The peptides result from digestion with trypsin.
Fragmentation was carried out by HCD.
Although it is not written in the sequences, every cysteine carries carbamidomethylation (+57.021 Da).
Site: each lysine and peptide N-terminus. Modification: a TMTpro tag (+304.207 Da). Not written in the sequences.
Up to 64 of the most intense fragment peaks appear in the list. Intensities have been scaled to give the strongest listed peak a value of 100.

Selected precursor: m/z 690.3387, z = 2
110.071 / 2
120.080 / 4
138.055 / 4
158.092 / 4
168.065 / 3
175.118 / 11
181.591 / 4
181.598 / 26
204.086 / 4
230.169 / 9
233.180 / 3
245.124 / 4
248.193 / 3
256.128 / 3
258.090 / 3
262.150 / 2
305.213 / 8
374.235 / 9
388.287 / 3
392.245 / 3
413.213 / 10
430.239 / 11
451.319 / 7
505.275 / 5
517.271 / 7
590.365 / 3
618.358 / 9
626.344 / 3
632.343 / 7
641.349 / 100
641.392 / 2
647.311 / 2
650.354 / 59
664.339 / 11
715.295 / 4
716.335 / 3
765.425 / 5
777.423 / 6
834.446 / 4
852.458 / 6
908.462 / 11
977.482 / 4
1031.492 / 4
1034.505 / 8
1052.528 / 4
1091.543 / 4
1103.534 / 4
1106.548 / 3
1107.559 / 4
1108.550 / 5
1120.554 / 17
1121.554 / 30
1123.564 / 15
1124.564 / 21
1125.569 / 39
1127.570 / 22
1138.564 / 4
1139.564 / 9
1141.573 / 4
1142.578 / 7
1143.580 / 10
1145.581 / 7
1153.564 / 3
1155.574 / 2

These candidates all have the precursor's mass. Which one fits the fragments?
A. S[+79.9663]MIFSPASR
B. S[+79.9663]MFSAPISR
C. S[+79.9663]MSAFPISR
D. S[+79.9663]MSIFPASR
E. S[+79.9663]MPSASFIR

A. b and y ions matched: 8 for A, 4 for B, 4 for C, 5 for D and 3 for E.

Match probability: 0.99
Interpreted peaks:
mz,ion
120.08,Imm-F
158.09,y1-NH3
175.12,y1
245.12,y2-NH3
256.13,internal SPA
262.15,y2
305.21,whole tag
413.21,y4-NH3
430.24,y4
505.28,b2-H3PO4
517.27,y5
618.36,b3-H3PO4
641.35,parent-H3PO4^2
647.31,y6-NH3
664.34,y6
716.34,b3
765.43,b4-H3PO4
777.42,y7
852.46,b5-H3PO4
908.46,y8